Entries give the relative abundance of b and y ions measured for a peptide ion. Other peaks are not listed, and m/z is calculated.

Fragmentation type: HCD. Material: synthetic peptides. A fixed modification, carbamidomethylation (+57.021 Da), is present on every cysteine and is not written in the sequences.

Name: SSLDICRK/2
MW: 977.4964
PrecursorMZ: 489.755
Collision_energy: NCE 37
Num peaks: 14
147.11 4 y1
175.07 26 b2
288.16 2 b3
288.67 11 y4(2+)
303.21 5 y2
346.18 13 y5(2+)
402.72 17 y6(2+)
403.18 6 b4
446.24 14 y7(2+)
463.24 31 y3
576.33 55 y4
691.36 100 y5
804.44 30 y6
891.47 4 y7

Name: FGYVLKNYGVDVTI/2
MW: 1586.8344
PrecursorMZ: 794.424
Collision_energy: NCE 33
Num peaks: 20
132.10 14 y1
205.10 16 b2
233.15 100 y2
332.22 2 y3
368.16 67 b3
467.23 24 b4
521.77 3 b9(2+)
571.31 2 b10(2+)
580.31 15 b5
628.82 14 b11(2+)
708.41 7 b6
728.88 3 b13(2+)
822.45 12 b7
985.51 12 b8
1008.54 5 y9
1042.54 14 b9
1121.62 4 y10
1141.60 10 b10
1256.63 33 b11
1355.70 4 b12

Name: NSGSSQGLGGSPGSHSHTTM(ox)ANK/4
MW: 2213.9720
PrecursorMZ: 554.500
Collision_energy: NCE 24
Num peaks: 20
202.08 9 b2
346.14 2 b4
428.53 11 y12(3+)
457.54 3 y13(3+)
476.55 2 y14(3+)
495.56 10 y15(3+)
533.25 4 y16(3+)
552.26 2 y17(3+)
561.23 1 b6
618.25 17 b7
623.96 3 y19(3+)
642.29 39 y12(2+)
671.97 7 y21(3+)
685.81 5 y13(2+)
700.98 4 y22(3+)
714.32 17 y14(2+)
742.83 100 y15(2+)
799.37 4 y16(2+)
827.88 9 y17(2+)
845.37 2 b10

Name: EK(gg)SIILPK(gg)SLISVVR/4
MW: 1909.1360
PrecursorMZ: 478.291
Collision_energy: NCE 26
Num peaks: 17
175.12 2 y1
230.65 3 y4(2+)
274.19 5 y2
343.20 1 b5(2+)
372.19 2 b2
373.26 5 y3
399.74 2 b6(2+)
460.29 28 y4
508.32 3 y8(2+)
556.84 100 y9(2+)
572.30 7 b4
573.37 4 y5
613.39 11 y10(2+)
669.39 2 b10(2+)
685.39 26 b5
773.49 5 y7
798.47 7 b6

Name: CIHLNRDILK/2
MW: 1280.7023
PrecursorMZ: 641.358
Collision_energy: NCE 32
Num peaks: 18
147.11 54 y1
260.20 38 y2
274.12 15 b2
373.28 15 y3
411.18 62 b3
455.22 88 b7(2+)
504.80 100 y8(2+)
511.76 69 b8(2+)
524.26 12 b4
561.34 8 y9(2+)
568.31 35 b9(2+)
644.41 4 y5
758.45 42 y6
871.54 65 y7
909.44 50 b7
1008.59 77 y8
1022.52 38 b8
1135.60 35 b9